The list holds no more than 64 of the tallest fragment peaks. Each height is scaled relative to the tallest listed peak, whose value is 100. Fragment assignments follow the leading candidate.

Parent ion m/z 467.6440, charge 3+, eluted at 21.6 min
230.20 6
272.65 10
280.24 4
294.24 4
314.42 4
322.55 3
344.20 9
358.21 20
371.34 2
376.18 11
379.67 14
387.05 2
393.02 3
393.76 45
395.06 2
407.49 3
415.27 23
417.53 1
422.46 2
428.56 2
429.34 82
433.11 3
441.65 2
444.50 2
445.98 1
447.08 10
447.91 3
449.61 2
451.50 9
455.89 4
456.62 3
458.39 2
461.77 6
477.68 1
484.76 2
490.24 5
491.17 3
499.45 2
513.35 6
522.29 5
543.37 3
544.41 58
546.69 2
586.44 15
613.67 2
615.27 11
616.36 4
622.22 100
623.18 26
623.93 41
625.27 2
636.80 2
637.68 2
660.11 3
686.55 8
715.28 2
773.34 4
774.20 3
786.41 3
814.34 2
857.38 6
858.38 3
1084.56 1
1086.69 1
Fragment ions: 376.18 -> y1 | 447.08 -> y2 | 544.41 -> y3 | 272.65 -> y3^2 | 615.27 -> y4 | 686.55 -> y5 | 344.20 -> y5^2 | 379.67 -> y6^2 | 814.34 -> y7 | 294.24 -> b1^2 | 786.41 -> b4 | 393.76 -> b4^2 | 857.38 -> b5 | 429.34 -> b5^2 | 513.35 -> b7^2 | 358.21 -> y1-H2O or b3^2 | 461.77 -> precursor-H2O^3 | 447.91 -> y2 13C | 858.38 -> b5 13C
Plausible peptides:
- [TMT6plex]-K[TMT6plex]GAAAPAK[TMT6plex]: 99%
PTMs: a TMT 6/10/11-plex tag on the N-terminus, a TMT 6/10/11-plex tag on K1 and a TMT 6/10/11-plex tag on K8; Error: -1.3 ppm; Backbone bonds with an ion: 7 of 7; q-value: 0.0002; Precursor neutral mass: 1399.910 Da

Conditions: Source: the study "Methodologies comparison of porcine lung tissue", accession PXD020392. The biological material was derived from Sus scrofa domesticus. Lung proteins extracted by boiling in SDS/NP-40 lysis buffer, BCA and in-gel quantitation, TMT 11-plex labelling, peptide fractionation, Orbitrap LC-MS with MS2, SPS-MS3 or RTS-MS3 acquisition. Sample conditions: material: lung tissue; tmt mix: control and hydrogen sulfide inhalation lung samples; fraction: fraction 4. Digestion was done with trypsin. Spectra were recorded on Orbitrap Fusion Lumos using CID fragmentation. Fragments were measured at unit resolution, so match them within 0.5 m/z.